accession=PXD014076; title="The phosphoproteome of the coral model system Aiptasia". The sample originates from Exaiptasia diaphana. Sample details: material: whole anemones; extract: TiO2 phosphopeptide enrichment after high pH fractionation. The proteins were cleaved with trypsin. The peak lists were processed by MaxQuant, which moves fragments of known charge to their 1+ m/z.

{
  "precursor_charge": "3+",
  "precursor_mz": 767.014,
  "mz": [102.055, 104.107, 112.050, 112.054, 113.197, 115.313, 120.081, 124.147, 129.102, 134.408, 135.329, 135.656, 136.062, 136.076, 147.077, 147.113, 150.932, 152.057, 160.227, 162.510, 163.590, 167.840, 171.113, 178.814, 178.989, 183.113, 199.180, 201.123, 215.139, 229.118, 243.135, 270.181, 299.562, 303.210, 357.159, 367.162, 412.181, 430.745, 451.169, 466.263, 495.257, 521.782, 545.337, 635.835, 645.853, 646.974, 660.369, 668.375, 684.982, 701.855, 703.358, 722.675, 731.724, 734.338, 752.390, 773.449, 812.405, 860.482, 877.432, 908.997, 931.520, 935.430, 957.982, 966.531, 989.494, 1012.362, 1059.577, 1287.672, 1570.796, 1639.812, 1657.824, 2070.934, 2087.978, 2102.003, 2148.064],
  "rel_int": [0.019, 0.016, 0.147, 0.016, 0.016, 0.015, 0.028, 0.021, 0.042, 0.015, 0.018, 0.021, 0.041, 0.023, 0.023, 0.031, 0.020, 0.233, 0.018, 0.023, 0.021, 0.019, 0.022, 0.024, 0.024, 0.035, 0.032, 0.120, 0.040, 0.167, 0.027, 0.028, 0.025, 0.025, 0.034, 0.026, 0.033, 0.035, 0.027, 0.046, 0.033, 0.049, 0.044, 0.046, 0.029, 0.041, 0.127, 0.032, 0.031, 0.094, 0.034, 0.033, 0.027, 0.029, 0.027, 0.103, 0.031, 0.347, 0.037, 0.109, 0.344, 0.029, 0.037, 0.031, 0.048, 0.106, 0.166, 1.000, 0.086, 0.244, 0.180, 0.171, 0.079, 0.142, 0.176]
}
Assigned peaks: 147.11: y1 +K, 303.21: y2 +R, 545.34: y4 +EI, 660.37: y5 +D, 773.45: y6 +L, 860.48: y7 +S, 430.75: y7(2+), 931.52: y8 +A, 466.26: y8(2+), 1059.58: y9 +Q, 1287.67: y11 +PM, 701.86: y12(2+) +D, 935.43: y16(2+), 2070.93: y18 +SN, 229.12: b2 +ID, 1012.36: b9, 129.10: y1-H2O, 521.78: y9-NH3(2+), 635.84: y11-NH3(2+), 1570.80: y14-H3PO4, 1657.82: y15-H3PO4, 2087.98: y19-H3PO4, 412.18: b4-H2O, 201.12: a2, 215.14: internal EI-CO, 243.14: internal EI, 357.16: internal PMQ, 102.06: imm(E)
Likeliest peptide: IDSNNSS[Phospho]VDPMQASLDEIRK
Chance of being right: 75%
Not ruled out: IDSNNS[Phospho]SVDPMQASLDEIRK 20%; IDS[Phospho]NNSSVDPMQASLDEIRK 5%
Same sequence; the site is what is uncertain.
Source protein: Protein kinase domain-containing protein (A0A913X1A7)
Taxon: Exaiptasia diaphana